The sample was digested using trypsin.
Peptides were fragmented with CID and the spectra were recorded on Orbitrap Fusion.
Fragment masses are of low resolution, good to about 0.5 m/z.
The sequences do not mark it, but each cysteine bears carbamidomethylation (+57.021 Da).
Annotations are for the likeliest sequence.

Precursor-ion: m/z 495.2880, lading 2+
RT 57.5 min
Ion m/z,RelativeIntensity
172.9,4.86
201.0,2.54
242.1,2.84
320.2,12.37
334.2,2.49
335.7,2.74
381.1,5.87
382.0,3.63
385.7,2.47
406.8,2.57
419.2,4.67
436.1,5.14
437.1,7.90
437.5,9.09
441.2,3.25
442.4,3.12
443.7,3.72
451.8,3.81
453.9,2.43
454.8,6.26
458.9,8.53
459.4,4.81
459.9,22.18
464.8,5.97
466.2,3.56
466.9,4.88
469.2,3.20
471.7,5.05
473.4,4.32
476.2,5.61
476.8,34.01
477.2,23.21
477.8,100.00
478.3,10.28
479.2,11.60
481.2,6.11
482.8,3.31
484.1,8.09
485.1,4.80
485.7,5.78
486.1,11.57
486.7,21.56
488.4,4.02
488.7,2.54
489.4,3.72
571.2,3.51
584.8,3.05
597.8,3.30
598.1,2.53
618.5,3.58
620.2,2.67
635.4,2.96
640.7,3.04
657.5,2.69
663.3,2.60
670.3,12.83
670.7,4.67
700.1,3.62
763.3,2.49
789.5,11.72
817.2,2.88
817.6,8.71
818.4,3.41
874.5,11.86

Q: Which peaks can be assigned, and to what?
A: y3 +FGP (320.2), y4 +V (419.2), y7 +KEL (789.5), b2 +SL (201.0), b6 (670.3), b7 +F (817.6), b8 +G (874.5), b4-NH3 (441.2), prec-H2O(2+) (486.1), b7 iso1 (818.4)

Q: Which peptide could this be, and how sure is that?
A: SLKELVFGP
Confidence in the match: very high